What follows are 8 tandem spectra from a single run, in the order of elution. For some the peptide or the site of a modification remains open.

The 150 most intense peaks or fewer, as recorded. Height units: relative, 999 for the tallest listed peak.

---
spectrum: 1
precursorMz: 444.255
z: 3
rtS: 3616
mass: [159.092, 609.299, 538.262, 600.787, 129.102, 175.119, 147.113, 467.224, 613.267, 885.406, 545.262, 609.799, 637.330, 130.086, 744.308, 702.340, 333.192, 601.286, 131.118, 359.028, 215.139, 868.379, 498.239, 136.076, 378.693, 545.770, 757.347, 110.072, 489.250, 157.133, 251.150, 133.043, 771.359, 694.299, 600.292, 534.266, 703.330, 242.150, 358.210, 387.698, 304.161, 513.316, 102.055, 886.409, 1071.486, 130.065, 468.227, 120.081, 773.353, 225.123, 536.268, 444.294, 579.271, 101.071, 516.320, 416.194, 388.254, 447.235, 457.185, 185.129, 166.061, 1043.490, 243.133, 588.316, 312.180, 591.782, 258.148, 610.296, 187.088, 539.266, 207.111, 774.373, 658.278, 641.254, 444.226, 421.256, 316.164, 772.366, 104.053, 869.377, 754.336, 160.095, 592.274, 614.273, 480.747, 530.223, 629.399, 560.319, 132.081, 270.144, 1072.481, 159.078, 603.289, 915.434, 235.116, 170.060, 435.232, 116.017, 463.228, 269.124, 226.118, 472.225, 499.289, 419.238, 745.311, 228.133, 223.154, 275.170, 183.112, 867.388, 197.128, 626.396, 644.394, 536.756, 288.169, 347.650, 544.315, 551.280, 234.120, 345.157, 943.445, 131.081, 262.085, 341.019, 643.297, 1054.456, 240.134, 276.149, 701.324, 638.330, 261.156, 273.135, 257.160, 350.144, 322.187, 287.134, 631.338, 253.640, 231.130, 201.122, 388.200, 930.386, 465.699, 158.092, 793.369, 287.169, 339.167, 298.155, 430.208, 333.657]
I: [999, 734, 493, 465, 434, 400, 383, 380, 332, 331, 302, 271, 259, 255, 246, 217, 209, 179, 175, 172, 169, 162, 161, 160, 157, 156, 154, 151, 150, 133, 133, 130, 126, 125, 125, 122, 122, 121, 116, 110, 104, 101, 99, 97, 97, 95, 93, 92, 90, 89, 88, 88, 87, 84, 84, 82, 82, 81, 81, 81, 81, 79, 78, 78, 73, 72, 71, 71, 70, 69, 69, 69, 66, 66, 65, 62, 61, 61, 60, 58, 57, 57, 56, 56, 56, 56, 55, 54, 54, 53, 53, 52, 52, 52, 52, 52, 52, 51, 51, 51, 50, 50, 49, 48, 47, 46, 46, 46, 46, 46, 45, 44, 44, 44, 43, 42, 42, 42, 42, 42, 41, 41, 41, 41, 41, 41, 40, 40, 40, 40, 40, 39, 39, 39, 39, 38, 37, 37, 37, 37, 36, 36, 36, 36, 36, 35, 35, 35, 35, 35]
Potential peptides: {"[Carbamidomethyl]-TKAMVNLQIQK": 0.25, "TK[Carbamidomethyl]AMVNLQIQK": 0.15, "other": 0.60}
The site of the modification is ambiguous.
Assigned peaks, assuming the first: 101.071 immonium Q, 104.053 immonium M, 129.102 y1-H2O, 130.086 y1-NH3, 131.081 a1, 147.113 y1, 159.078 b1, 257.160 y2-H2O, 258.148 y2-NH3, 270.144 b2-NH3, 275.170 y2, 287.169 b2, 358.210 b3, 388.254 y3, 472.225 b4-NH3, 489.250 b4, 499.289 y4-NH3, 516.320 y4, 560.319 a5, 588.316 b5, 629.399 y5

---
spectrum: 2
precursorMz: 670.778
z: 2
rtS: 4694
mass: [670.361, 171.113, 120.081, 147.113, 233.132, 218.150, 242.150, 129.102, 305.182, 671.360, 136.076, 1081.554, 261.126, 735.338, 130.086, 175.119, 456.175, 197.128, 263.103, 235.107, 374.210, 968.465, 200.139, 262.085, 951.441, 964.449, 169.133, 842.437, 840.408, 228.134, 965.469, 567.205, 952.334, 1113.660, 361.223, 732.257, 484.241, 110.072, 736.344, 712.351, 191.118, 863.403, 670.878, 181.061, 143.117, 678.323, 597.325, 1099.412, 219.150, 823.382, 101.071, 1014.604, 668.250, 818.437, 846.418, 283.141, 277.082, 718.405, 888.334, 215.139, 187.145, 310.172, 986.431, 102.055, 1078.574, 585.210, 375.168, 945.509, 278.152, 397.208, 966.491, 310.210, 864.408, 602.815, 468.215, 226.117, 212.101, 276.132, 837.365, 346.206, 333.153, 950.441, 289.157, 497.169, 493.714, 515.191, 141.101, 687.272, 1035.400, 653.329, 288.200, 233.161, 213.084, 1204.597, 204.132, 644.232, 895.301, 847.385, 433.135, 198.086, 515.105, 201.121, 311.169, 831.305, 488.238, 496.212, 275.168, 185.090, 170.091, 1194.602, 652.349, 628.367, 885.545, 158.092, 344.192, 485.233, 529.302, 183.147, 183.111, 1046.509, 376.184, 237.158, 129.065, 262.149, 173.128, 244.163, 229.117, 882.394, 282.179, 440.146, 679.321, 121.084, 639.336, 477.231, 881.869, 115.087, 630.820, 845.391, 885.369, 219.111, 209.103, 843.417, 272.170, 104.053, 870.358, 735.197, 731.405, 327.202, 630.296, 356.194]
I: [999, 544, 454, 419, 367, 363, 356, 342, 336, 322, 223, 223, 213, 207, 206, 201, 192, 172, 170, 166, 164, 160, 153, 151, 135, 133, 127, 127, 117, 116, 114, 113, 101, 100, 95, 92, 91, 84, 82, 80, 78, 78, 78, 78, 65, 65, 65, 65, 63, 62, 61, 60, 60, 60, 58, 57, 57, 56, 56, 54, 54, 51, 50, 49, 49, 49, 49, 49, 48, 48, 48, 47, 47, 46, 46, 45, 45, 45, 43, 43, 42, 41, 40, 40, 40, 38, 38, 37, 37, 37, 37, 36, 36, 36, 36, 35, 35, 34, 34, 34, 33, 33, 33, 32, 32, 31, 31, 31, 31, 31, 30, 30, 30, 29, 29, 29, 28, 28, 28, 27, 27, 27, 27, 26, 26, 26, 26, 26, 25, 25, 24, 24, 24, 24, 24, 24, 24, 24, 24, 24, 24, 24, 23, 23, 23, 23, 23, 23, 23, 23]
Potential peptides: {"IGAFGYM[Oxidation]EC[Trioxidation]SAK": 0.90}
Assigned peaks: 102.055 immonium E, 104.053 immonium M, 120.081 immonium F, 121.084 immonium F iso1, 129.102 y1-H2O, 130.086 y1-NH3, 136.076 immonium Y, 143.117 a2, 147.113 y1, 171.113 b2, 200.139 y2-H2O, 201.121 y2-NH3, 218.150 y2, 242.150 b3, 276.132 GAF internal, 305.182 y3, 333.153 GAFG internal, 440.146 YM[Oxidation]E internal, 456.175 y4, 497.169 GYM[Oxidation]E internal, 515.191 FGYM[Oxidation] internal, 567.205 y5-H2O, 668.250 y6-CH4SO, 732.257 y6, 888.334 y8-CH4SO, 952.334 y8, 1099.412 y9

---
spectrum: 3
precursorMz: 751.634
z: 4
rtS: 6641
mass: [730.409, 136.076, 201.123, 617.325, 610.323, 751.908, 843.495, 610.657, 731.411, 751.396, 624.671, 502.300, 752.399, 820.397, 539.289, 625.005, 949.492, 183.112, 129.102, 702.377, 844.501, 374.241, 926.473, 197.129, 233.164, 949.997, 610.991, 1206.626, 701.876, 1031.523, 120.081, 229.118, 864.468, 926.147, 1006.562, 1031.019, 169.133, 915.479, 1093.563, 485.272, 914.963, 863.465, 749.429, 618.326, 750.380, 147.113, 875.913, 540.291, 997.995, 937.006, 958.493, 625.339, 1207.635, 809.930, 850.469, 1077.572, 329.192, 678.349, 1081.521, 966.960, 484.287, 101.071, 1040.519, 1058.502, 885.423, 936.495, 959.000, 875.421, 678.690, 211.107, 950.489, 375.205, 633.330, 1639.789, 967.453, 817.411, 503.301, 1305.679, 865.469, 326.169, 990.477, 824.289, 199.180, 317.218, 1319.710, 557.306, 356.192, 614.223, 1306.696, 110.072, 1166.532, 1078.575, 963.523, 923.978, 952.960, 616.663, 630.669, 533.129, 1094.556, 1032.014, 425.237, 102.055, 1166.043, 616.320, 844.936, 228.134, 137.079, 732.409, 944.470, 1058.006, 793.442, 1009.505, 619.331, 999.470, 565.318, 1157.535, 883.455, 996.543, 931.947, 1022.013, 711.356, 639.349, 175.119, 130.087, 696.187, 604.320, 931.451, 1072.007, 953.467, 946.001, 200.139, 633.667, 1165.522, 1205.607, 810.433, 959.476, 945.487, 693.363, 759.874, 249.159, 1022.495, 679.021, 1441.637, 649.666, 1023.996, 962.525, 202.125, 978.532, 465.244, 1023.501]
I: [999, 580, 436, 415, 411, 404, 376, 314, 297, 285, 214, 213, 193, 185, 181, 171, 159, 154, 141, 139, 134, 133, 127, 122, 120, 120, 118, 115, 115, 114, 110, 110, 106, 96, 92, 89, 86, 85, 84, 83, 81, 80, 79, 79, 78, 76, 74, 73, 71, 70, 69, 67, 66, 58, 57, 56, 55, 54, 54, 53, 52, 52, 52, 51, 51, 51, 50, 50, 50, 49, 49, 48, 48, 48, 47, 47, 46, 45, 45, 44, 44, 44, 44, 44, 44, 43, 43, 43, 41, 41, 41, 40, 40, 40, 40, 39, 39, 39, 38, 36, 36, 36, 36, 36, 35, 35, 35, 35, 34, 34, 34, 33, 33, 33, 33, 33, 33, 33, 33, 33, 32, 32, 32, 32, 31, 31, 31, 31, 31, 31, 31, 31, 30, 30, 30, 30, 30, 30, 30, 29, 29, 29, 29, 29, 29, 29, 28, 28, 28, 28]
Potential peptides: {"EVATRPLTQDLLKHEDC[Trioxidation]YILDQGGLK": 0.40, "other": 0.60}
Assigned peaks: 101.071 immonium Q, 102.055 a1, 110.072 immonium H, 129.102 y1-H2O, 130.087 y1-NH3, 136.076 immonium Y, 137.079 immonium Y iso1, 147.113 y1, 201.123 a2, 202.125 a2 iso1, 211.107 b2-H2O, 228.134 GGL internal, 229.118 b2, 317.218 y3, 329.192 ATR internal, 356.192 QGGL internal, 374.241 y4, 485.272 y5-NH3, 502.300 y5, 503.301 y5 iso1, 533.129 HEDC[Trioxidation] internal, 539.289 b5-H2O, 540.291 b5-H2O iso1, 557.306 b5, 604.320 b11-NH3(2+), 616.320 b16(3+), 617.325 y6, 618.326 y6 iso1, 619.331 y6 iso2, 730.409 y7, 731.411 y7 iso1, 732.409 y7 iso2, 749.429 b7-H2O, 793.442 b14-NH3(2+), 843.495 y8, 844.501 y8 iso1, 850.469 b8-H2O, 914.963 b16-H2O(2+), 915.479 b16-NH3(2+), 923.978 b16(2+), 978.532 b9-H2O, 990.477 b17-H2O(2+), 996.543 b9, 999.470 b17(2+), 1006.562 y9, 1072.007 b18-H2O(2+), 1093.563 b10-H2O, 1157.535 y10, 1206.626 b11-H2O, 1207.635 b11-H2O iso1, 1319.710 b12-H2O

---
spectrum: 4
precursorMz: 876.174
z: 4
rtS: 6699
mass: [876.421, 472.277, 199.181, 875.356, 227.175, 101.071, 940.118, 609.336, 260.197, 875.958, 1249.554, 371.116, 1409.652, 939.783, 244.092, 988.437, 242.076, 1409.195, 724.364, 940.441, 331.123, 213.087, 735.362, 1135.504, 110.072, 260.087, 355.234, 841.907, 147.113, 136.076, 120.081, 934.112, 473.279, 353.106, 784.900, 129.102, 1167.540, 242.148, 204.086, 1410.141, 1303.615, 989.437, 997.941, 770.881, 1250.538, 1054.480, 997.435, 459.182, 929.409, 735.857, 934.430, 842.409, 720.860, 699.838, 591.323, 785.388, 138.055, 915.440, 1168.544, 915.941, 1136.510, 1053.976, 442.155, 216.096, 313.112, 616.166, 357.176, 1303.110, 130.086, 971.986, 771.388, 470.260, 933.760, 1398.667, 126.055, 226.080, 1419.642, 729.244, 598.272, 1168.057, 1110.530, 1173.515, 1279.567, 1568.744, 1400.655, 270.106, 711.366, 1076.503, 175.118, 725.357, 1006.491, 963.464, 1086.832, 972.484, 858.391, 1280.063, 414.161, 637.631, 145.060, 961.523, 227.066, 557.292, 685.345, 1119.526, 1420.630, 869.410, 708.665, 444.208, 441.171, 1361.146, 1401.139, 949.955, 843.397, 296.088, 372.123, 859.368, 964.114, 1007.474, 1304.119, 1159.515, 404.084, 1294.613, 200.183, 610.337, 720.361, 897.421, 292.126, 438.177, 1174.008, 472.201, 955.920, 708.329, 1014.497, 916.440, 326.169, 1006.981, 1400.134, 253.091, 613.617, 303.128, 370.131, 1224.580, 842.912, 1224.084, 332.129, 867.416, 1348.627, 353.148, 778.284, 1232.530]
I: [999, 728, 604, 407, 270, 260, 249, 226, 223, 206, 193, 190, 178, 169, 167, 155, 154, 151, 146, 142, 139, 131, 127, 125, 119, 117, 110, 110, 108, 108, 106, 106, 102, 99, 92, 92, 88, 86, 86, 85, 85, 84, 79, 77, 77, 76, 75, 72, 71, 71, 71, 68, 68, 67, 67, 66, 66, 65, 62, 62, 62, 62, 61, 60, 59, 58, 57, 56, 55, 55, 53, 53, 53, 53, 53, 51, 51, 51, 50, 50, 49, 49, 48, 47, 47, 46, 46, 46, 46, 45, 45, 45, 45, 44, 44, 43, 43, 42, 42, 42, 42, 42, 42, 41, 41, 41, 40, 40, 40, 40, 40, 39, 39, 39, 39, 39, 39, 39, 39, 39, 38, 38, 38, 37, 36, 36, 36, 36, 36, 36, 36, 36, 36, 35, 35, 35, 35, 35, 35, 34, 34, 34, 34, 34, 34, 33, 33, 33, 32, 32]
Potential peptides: {"LLQDSGAPDGTLNIIHGQHDAVNFIC[Trioxidation]DHPDIK": 0.85, "other": 0.15}
Assigned peaks: 101.071 immonium Q, 110.072 immonium H, 120.081 immonium F, 129.102 y1-H2O, 130.086 y1-NH3, 145.060 SG internal, 147.113 y1, 199.181 a2, 200.183 a2 iso1, 213.087 PD internal, 216.096 SGA internal, 227.175 b2, 242.076 DSG-H2O internal, 242.148 LQ internal, 244.092 QD internal, 253.091 HD internal, 260.087 DSG internal, 260.197 y2, 270.106 PDG internal, 313.112 QDS-H2O internal, 326.169 PDI internal, 331.123 QDS internal, 332.129 QDS internal iso1, 355.234 b3, 357.176 LQD internal, 404.084 C[Trioxidation]DH internal, 438.177 y7(2+), 444.208 LQDS internal, 470.260 b4, 472.277 y4, 473.279 y4 iso1, 557.292 b5, 591.323 y5-H2O, 609.336 y5, 610.337 y5 iso1, 685.345 b7, 724.364 y6, 897.421 b9, 939.783 y25(3+), 940.118 y25(3+) iso1, 963.464 y26(3+), 988.437 y8, 989.437 y8 iso1, 997.435 y17(2+), 997.941 y17(2+) iso1, 1053.976 y18(2+), 1054.480 y18(2+) iso1, 1110.530 y19(2+), 1135.504 y9, 1136.510 y9 iso1, 1167.540 y20(2+), 1224.084 y21(2+), 1224.580 y21(2+) iso1, 1232.530 y10-NH3, 1249.554 y10, 1294.613 y23-NH3(2+), 1303.110 y23(2+), 1303.615 y23(2+) iso1, 1304.119 y23(2+) iso2, 1348.627 y11, 1400.134 y25-H2O(2+), 1400.655 y25-NH3(2+), 1419.642 y12

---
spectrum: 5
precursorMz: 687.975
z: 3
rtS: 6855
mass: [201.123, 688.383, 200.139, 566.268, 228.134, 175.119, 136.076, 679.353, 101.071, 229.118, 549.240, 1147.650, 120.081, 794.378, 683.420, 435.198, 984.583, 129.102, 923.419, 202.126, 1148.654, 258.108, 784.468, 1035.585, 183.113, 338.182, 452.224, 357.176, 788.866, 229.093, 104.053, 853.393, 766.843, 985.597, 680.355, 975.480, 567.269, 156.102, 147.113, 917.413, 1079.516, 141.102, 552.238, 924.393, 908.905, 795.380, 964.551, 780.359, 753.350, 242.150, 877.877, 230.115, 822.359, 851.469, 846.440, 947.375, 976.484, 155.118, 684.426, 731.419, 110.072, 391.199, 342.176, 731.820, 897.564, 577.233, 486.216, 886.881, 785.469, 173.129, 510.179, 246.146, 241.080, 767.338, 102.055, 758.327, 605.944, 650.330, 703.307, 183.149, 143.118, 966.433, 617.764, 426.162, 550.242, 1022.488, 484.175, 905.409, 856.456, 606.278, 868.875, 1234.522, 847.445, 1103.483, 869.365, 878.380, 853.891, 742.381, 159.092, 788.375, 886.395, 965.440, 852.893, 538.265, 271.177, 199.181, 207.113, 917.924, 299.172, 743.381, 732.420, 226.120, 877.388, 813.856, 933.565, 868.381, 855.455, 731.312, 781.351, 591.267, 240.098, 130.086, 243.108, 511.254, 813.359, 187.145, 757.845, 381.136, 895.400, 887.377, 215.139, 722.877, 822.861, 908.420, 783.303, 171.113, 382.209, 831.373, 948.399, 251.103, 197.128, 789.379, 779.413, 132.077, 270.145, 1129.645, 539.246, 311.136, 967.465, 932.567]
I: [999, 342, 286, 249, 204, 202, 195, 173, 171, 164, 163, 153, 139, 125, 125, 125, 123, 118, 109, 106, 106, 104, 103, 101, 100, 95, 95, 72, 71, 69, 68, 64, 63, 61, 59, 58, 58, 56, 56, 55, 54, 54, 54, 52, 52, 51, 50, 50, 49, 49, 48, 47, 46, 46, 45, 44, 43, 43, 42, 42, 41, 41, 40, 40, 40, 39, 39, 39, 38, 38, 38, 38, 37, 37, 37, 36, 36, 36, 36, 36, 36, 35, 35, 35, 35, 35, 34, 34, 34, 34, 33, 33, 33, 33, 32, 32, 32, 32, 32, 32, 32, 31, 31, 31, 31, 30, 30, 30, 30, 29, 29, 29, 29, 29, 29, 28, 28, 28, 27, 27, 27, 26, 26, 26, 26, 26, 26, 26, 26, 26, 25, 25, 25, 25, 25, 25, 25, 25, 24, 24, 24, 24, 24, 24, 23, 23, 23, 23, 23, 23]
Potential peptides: {"DIQEAGGIMTVEDLNNYR, carrying an aluminium ion in place of three protons (+23.958 Da) at an undetermined site": 0.90}
Assigned peaks: 101.071 immonium Q, 102.055 immonium E, 104.053 immonium M, 136.076 immonium Y, 143.118 GI-CO internal, 171.113 GI internal, 175.119 y1, 200.139 LN-CO internal, 201.123 a2, 202.126 a2 iso1, 228.134 LN internal, 229.093 NN internal, 229.118 b2, 242.150 IQ internal, 299.172 AGGI internal, 338.182 y2, 342.176 LNN internal, 357.176 b3, 435.198 y3-NH3, 452.224 y3, 510.179 b4, 549.240 y4-NH3, 550.242 y4-NH3 iso1, 566.268 y4, 567.269 y4 iso1, 679.353 y5, 680.355 y5 iso1, 794.378 y6, 795.380 y6 iso1, 905.409 y7-H2O, 923.419 y7, 965.440 y17-NH3(2+), 1022.488 y8

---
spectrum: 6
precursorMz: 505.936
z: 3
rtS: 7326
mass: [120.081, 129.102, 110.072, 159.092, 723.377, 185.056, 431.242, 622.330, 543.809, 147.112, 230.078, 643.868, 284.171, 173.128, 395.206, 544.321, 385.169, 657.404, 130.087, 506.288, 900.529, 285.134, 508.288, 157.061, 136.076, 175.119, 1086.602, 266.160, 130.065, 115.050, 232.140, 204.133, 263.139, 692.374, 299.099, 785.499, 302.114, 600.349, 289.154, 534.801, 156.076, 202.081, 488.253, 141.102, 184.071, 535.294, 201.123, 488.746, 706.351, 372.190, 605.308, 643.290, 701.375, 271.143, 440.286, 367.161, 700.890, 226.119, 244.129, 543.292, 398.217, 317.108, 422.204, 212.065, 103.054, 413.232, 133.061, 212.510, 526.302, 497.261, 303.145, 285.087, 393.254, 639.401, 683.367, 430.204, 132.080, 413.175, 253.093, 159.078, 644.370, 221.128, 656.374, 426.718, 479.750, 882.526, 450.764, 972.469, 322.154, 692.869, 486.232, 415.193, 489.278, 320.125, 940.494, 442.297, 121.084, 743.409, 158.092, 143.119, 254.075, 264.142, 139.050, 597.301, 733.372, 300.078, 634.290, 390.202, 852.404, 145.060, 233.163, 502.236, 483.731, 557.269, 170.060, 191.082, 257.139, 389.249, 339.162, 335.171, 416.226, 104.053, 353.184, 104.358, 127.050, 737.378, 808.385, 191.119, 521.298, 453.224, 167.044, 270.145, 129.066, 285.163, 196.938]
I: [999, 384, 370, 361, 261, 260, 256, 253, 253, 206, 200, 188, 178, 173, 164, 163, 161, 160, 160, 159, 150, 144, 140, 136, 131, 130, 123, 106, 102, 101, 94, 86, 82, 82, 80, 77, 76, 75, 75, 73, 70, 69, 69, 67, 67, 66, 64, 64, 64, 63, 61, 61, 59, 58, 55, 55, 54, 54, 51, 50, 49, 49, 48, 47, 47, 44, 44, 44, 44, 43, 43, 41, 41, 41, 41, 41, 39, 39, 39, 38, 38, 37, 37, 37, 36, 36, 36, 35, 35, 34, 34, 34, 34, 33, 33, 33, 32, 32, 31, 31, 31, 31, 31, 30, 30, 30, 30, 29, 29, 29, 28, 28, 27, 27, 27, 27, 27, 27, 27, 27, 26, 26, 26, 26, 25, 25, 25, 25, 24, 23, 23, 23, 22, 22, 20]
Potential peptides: {"NN[Deamidated]SLWDKLIFHK": 0.80, "N[Deamidated]NSLWDKLIFHK": 0.15}
The site of the modification is ambiguous.
Assigned peaks, assuming the first: 110.072 immonium H, 120.081 immonium F, 121.084 immonium F iso1, 129.102 y1-H2O, 130.087 y1-NH3, 147.112 y1, 159.092 immonium W, 173.128 SL-CO internal, 201.123 SL internal, 202.081 a2, 212.065 b2-H2O, 230.078 b2, 244.129 DK internal, 257.139 FH-CO internal, 266.160 y2-H2O, 284.171 y2, 285.134 FH internal, 299.099 b3-H2O, 300.078 b3-NH3, 302.114 WD internal, 317.108 b3, 393.254 y6(2+), 398.217 IFH internal, 413.175 b4-NH3, 413.232 y3-H2O, 430.204 b7(2+), 431.242 y3, 450.764 y7(2+), 534.801 y8-H2O(2+), 535.294 y8-NH3(2+), 543.292 b9(2+), 543.809 y8(2+), 544.321 y4, 600.349 y9(2+), 643.868 y10(2+), 644.370 y10(2+) iso1, 657.404 y5, 692.374 y11-H2O(2+), 701.375 y11(2+), 785.499 y6, 882.526 y7-H2O, 900.529 y7, 972.469 b8, 1086.602 y8

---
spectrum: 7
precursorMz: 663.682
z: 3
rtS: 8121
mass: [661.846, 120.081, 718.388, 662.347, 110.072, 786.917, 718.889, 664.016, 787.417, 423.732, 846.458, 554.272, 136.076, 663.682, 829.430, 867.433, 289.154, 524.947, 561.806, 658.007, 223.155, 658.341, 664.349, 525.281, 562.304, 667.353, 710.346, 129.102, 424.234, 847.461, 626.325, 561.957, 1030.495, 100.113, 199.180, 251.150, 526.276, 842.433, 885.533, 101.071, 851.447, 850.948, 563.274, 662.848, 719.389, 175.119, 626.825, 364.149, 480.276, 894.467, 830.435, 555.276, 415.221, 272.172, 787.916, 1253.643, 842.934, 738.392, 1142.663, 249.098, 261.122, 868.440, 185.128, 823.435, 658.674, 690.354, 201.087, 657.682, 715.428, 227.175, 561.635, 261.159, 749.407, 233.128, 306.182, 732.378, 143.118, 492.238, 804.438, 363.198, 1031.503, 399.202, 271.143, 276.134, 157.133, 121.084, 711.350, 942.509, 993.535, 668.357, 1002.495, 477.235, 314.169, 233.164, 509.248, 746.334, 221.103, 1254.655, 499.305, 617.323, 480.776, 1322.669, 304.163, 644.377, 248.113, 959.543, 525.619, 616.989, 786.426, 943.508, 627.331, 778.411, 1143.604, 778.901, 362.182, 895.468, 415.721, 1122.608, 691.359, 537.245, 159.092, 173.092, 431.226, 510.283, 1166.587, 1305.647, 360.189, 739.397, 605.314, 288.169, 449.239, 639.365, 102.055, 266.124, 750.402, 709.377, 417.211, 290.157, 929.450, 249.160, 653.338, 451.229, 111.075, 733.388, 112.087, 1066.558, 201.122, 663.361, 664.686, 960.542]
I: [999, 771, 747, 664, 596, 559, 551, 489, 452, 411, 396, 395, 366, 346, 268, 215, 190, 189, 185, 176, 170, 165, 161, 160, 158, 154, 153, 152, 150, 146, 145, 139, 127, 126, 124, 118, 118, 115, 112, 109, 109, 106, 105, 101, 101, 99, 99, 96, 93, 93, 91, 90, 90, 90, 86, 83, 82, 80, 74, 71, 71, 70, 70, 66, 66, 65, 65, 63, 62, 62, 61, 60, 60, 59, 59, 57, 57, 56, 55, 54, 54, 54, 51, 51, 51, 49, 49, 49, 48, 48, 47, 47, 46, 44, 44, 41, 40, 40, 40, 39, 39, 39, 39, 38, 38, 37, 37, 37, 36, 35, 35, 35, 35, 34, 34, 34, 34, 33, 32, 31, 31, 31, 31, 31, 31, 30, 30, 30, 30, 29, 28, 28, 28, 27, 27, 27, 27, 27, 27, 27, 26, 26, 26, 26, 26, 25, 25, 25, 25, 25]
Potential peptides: {"[Formyl]-LFQHIAEYLPSYARPR": 0.80, "other": 0.20}
Assigned peaks: 101.071 immonium Q, 102.055 immonium E, 110.072 immonium H, 111.075 immonium H iso1, 112.087 immonium R-NH3, 120.081 immonium F, 121.084 immonium F iso1, 136.076 immonium Y, 157.133 IA-CO internal, 173.092 AE-CO internal, 175.119 y1, 185.128 IA internal, 201.087 AE internal, 223.155 HI-CO internal, 251.150 HI internal, 261.159 a2, 266.124 QH internal, 271.143 b2-H2O, 272.172 y2, 276.134 FQ internal, 289.154 b2, 290.157 b2 iso1, 314.169 IAE internal, 364.149 AEY internal, 399.202 b3-H2O, 415.221 y7-NH3(2+), 415.721 y7-NH3(2+) iso1, 417.211 b3, 423.732 y7(2+), 424.234 y7(2+) iso1, 451.229 HIAE internal, 477.235 IAEY internal, 480.276 y8(2+), 480.776 y8(2+) iso1, 499.305 y4, 524.947 y13(3+), 525.281 y13(3+) iso1, 525.619 y13(3+) iso2, 526.276 a4, 537.245 b4-NH3, 554.272 b4, 555.276 b4 iso1, 561.806 y9(2+), 562.304 y9(2+) iso1, 626.325 y10(2+), 626.825 y10(2+) iso1, 627.331 y10(2+) iso2, 639.365 a5, 653.338 y11-NH3(2+), 657.682 precursor-H2O(3+), 658.007 precursor-NH3(3+), 658.341 precursor-NH3(3+) iso1, 658.674 precursor-NH3(3+) iso2, 661.846 y11(2+), 662.347 y11(2+) iso1, 662.848 y11(2+) iso2, 663.682 precursor(3+), 664.016 precursor(3+) iso1, 664.349 precursor(3+) iso2, 664.686 precursor(3+) iso3, 667.353 b5, 668.357 b5 iso1, 709.377 y12-H2O(2+), 718.388 y12(2+), 718.889 y12(2+) iso1, 719.389 y12(2+) iso2, 732.378 y6-NH3, 733.388 y6-NH3 iso1, 738.392 b6, 739.397 b6 iso1, 749.407 y6, 778.411 y13-NH3(2+), 786.917 y13(2+), 787.417 y13(2+) iso1, 787.916 y13(2+) iso2, 829.430 y7-NH3, 830.435 y7-NH3 iso1, 842.433 y14-NH3(2+), 842.934 y14-NH3(2+) iso1, 846.458 y7, 847.461 y7 iso1, 850.948 y14(2+), 851.447 y14(2+) iso1, 867.433 b7, 868.440 b7 iso1, 942.509 y8-NH3, 943.508 y8-NH3 iso1, 959.543 y8, 960.542 y8 iso1, 1030.495 b8, 1031.503 b8 iso1, 1122.608 y9, 1305.647 y11-NH3, 1322.669 y11

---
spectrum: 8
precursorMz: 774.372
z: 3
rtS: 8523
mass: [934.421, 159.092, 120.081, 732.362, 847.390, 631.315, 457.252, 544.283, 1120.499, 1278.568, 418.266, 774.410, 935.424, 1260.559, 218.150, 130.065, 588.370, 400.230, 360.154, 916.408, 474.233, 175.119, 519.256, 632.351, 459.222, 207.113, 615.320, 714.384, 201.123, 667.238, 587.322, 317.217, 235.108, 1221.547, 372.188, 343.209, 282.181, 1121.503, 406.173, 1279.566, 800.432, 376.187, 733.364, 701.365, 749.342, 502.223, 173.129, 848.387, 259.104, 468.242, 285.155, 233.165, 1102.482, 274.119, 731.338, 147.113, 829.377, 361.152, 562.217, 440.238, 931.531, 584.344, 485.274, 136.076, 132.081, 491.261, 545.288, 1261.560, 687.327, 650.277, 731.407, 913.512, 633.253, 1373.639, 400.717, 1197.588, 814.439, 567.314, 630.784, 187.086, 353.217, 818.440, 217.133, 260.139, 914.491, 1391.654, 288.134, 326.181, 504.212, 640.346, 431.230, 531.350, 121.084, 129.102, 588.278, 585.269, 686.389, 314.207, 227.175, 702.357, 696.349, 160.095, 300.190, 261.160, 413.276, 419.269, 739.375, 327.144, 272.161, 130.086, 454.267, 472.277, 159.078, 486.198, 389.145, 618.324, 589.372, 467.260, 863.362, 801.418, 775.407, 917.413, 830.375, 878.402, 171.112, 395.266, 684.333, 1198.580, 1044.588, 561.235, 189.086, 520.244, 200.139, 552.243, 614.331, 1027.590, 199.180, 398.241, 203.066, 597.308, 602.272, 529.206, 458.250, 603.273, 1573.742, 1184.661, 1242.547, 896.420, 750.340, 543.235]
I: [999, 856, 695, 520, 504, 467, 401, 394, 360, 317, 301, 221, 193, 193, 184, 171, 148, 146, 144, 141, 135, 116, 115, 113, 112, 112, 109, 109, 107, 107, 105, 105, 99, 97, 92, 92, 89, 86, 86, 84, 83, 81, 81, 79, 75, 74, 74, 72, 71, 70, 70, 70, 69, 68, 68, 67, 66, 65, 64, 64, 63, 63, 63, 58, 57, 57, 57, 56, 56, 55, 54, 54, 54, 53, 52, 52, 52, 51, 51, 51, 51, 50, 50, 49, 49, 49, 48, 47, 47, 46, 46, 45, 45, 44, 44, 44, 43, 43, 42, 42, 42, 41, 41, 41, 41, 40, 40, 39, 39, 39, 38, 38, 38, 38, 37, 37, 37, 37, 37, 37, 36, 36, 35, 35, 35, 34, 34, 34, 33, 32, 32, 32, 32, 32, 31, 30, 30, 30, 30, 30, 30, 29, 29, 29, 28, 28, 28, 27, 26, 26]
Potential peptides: {"QTSFDAVFLDPFDVC[Trioxidation]GLTVAK": 0.75, "other": 0.25}
Assigned peaks: 120.081 immonium F, 121.084 immonium F iso1, 129.102 y1-H2O, 130.086 y1-NH3, 147.113 y1, 200.139 y2-H2O, 201.123 y2-NH3, 218.150 y2, 300.190 y3-NH3, 317.217 y3, 418.266 y4, 419.269 y4 iso1, 531.350 y5, 561.235 b5-H2O, 562.217 b5-NH3, 588.370 y6, 589.372 y6 iso1, 633.253 b6-NH3, 650.277 b6, 731.338 b7-H2O, 749.342 b7, 750.340 b7 iso1, 878.402 b8-H2O, 896.420 b8, 1197.588 y11

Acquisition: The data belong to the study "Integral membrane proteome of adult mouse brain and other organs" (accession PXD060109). Biological source: Mus musculus. Experimental condition: genotype: wild type; material: kidney; extract: integral membrane fraction (carbonate-extracted); time: adult. For digestion, trypsin was used.